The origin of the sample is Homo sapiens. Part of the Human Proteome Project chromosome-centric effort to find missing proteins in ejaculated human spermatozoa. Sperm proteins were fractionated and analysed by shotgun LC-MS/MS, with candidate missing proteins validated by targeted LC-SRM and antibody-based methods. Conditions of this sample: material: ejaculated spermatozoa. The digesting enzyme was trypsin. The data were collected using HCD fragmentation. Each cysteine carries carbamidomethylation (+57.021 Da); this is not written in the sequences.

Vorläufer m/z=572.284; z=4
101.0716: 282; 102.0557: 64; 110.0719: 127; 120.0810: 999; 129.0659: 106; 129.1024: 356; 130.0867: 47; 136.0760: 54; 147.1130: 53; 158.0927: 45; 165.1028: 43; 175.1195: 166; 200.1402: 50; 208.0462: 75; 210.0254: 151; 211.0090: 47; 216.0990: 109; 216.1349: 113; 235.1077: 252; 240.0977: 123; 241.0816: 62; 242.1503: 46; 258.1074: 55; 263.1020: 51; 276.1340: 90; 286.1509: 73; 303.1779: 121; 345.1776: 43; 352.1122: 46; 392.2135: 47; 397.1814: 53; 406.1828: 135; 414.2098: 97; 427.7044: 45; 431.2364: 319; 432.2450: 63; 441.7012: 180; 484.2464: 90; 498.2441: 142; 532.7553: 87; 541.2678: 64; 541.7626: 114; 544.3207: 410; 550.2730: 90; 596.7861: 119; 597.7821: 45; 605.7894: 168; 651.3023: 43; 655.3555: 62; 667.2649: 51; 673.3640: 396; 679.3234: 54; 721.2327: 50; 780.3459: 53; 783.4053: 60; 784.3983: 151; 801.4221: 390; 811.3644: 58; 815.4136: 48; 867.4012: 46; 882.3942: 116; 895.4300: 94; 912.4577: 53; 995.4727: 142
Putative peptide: SKEEAEHAISQFQQEIQQR
Estimated confidence: 98%
Could also be: none in contention
Modifications: none
Formula: C96H152N30O35
Matched intensity: 73%
Protein: Cilia- and flagella-associated protein 58 (CFAP58, Q5T655)
Position in protein: 189-207
Organism: Homo sapiens
Observed mass: 2285.107 Da
Matched peaks: 101.07 is Imm-Q; 102.06 is Imm-E; 110.07 is Imm-H; 120.08 is Imm-F; 158.09 is y1-NH3; 175.12 is y1; 216.10 is internal SQ; 216.13 is b2; 240.10 is internal QE-H2O; 242.15 is internal IQ; 258.11 is internal QE; 276.13 is internal QF; 286.15 is y2-NH3; 303.18 is y2; 345.18 is b3; 392.21 is y6-H2O++; 397.18 is b7-H2O++; 406.18 is b7++; 414.21 is y3-NH3; 431.24 is y3; 441.70 is b8++; 498.24 is b9++; 532.76 is b10-H2O++; 541.76 is b10++; 544.32 is y4; 596.79 is b11-H2O++; 605.79 is b11++; 655.36 is y5-H2O; 673.36 is y5; 679.32 is b12++; 783.41 is y6-H2O; 784.40 is y6-NH3; 801.42 is y6; 811.36 is b7; 882.39 is b8; 912.46 is y7-NH3; 995.47 is b9